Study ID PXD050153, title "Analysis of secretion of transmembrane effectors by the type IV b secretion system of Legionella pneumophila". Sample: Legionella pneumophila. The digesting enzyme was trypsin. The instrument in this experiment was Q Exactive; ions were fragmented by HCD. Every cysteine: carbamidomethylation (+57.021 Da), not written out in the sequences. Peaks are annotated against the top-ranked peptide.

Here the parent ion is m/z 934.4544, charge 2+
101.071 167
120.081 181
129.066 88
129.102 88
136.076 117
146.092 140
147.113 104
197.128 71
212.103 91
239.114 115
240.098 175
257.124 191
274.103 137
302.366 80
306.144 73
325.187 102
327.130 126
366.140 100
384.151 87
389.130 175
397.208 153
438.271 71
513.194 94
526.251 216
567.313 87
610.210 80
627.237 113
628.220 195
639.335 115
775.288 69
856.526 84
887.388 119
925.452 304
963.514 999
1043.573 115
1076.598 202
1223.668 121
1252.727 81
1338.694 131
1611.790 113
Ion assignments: 101.071 a1, 120.081 Imm-F, 129.102 y1-H2O, 136.076 Imm-Y, 147.113 y1, 212.103 int. PN, 239.114 b2-H2O, 240.098 b2-NH3, 257.124 b2, 274.103 int. SGE, 325.187 int. LPN, 327.130 b3-NH3, 384.151 b4-NH3, 389.130 int. SGED, 397.208 y3, 438.271 int. LPNL, 513.194 b5-NH3, 526.251 y4, 567.313 int. PNLIE, 627.237 b6-H2O, 628.220 b6-NH3, 639.335 y5, 775.288 b7-NH3, 887.388 b8-H2O, 925.452 precursor-H2O++, 963.514 y8, 1076.598 y9, 1223.668 y10, 1338.694 y11, 1611.790 y14
Proposed sequence: QQSGEDFLPNLIESYK
How sure: secure, 99%
Close rivals: none
Modified residues: none; Elemental formula: C83H126N20O29; Calculated monoisotopic mass: 1866.9000 Da; Explained intensity: 84%; Backbone bonds with an ion: 9 of 15; Observed mass: 1866.894 Da